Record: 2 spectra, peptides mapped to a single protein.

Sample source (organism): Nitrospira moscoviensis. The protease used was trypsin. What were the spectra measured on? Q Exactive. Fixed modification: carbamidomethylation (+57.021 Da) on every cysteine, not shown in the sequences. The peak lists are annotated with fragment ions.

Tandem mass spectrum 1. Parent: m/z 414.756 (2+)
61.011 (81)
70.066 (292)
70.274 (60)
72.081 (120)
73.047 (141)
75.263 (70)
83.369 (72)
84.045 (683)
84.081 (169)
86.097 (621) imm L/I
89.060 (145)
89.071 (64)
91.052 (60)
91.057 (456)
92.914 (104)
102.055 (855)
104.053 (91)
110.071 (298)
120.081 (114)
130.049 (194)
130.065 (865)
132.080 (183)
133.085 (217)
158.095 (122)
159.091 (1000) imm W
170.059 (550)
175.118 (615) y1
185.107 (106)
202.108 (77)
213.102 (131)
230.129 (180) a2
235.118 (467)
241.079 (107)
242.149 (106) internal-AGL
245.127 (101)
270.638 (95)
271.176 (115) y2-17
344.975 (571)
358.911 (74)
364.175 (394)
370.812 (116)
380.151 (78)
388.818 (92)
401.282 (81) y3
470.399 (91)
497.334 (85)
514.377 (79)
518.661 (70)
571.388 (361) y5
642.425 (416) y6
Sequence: WAGLILR
Confidence: 0.99

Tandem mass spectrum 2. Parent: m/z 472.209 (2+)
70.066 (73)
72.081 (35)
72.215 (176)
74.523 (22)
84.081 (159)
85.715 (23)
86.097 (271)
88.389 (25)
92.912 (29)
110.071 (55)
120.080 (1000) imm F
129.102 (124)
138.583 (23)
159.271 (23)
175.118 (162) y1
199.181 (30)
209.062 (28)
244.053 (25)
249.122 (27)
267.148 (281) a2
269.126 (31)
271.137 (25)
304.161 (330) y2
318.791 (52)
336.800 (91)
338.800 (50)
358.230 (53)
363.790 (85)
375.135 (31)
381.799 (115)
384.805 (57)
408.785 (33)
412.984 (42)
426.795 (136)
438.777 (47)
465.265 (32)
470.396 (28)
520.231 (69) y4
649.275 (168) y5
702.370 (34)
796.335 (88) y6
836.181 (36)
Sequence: FFETDER
Confidence: 0.99

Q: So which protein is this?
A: DoxX family protein (NITMOv2_0010, A0A0K2G6I5).

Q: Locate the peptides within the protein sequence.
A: FFETDER (4-10), WAGLILR (11-17).

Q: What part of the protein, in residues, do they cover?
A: Residues covered: 14; residues in the protein: 148; coverage: 9%.